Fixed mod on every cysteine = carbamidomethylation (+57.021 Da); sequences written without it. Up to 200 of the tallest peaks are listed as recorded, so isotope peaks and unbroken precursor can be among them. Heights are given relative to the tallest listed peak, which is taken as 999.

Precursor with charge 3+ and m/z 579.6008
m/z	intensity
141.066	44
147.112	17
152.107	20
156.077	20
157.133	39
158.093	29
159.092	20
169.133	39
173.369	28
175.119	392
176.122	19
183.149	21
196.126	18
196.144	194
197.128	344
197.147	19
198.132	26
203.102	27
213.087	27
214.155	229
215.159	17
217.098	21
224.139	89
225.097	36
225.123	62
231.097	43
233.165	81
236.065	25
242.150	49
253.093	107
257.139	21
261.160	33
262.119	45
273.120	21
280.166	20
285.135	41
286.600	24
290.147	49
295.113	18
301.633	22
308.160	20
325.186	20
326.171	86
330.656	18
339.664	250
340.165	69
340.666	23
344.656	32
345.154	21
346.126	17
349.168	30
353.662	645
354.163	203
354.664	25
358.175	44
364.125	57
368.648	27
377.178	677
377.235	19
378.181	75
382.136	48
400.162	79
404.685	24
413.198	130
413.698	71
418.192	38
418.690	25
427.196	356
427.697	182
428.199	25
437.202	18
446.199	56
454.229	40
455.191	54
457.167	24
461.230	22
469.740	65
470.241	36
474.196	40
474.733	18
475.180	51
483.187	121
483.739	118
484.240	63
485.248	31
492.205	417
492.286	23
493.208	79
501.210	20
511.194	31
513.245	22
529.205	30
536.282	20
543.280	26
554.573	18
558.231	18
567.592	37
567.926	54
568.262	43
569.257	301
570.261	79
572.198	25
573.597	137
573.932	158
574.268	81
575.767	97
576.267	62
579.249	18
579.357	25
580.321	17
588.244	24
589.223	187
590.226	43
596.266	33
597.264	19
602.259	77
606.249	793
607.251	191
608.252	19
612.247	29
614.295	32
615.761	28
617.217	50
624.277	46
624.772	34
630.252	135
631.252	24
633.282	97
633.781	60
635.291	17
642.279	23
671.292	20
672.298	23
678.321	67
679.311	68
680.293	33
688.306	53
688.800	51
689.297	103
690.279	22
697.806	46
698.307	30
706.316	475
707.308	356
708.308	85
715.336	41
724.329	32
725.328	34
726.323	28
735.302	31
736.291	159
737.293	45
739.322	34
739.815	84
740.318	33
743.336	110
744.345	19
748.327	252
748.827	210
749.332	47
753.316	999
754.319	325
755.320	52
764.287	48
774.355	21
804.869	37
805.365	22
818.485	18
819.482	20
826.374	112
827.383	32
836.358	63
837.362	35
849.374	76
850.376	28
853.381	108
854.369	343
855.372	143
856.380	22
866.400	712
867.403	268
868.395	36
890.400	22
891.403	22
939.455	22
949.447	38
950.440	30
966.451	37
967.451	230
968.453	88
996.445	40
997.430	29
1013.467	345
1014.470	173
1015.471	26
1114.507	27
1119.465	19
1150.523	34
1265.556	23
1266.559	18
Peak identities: y1-NH3 158.09; y1 175.12; y1 13C 176.12; int TE-CO 203.10; int TE-H2O 213.09; a2 214.16; a2 13C 215.16; b2-H2O 224.14; int DH-CO 225.10; b2-NH3 225.12; int TE 231.10; int FL-CO 233.17; b2 242.15; int DH 253.09; int HF-CO 257.14; int FL 261.16; int FN 262.12; y2-NH3 273.12; int HF 285.14; y2 290.15; y5-NH3++ 295.11; b3-H2O 325.19; b3-NH3 326.17; int TED 346.13; b6-H2O++ 353.66; b6-H2O++ 13C 354.16; b6-H2O++ 13C2 354.66; int EDH-H2O 364.13; y6-NH3++ 368.65; y3 377.18; y3 13C 378.18; int EDH 382.14; int DHF 400.16; b7-H2O++ 427.20; b7-H2O++ 13C 427.70; b7-H2O++ 13C2 428.20; b4-H2O 454.23; y4-H2O 474.20; y4-NH3 475.18; int TEDH 483.19; b8-H2O++ 483.74; b8-H2O++ 13C 484.24; y4 492.21; y4 13C 493.21; int DHFL 513.25; int EDHF 529.21; b5-H2O 569.26; b5-H2O 13C 570.26; precursor-H2O+++ 573.60; precursor-H2O+++ 13C 573.93; precursor-H2O+++ 13C2 574.27; y9++ 575.77; y9++ 13C 576.27; y5-NH3 589.22; y5-NH3 13C 590.23; y5 606.25; y5 13C 607.25; y5 13C2 608.25; b10-H2O++ 614.30; y10-H2O++ 624.28; y10++ 633.28; y10++ 13C 633.78; b11-NH3++ 672.30; y11++ 697.81; y11++ 13C 698.31; b6-H2O 706.32; b6 724.33; y6-H2O 735.30; y6-NH3 736.29; y6-NH3 13C 737.29; y12-H2O++ 739.32; y12-NH3++ 739.82; y12-NH3++ 13C 740.32; y12++ 748.33; y12++ 13C 748.83; y12++ 13C2 749.33; y6 753.32; y6 13C 754.32; y6 13C2 755.32; y13++ 804.87; y13++ 13C 805.37; y7-NH3 849.37; y7-NH3 13C 850.38; b7-H2O 853.38; b7-NH3 854.37; b7-NH3 13C 855.37; b7-NH3 13C2 856.38; y7 866.40; y7 13C 867.40; b8-NH3 967.45; b8-NH3 13C 968.45; y8-NH3 996.45; y8 1013.47; y8 13C 1014.47; y8 13C2 1015.47; y9 1150.52; y10 1265.56; y10 13C 1266.56
Candidates, best first:
- QLTEDHFLFNDSDR	almost certain, 99%
Modifications: none | Chemical formula: C75H109N21O27 | Monoisotopic mass: 1735.7802 Da | Mass error: +0.2 ppm | Intensity explained: 73% | Cleavages seen: 13 of 13 | Order taken from the database: none

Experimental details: The proteins had been digested by trypsin. Spectra were acquired by HCD fragmentation; the instrument was LTQ Orbitrap Velos.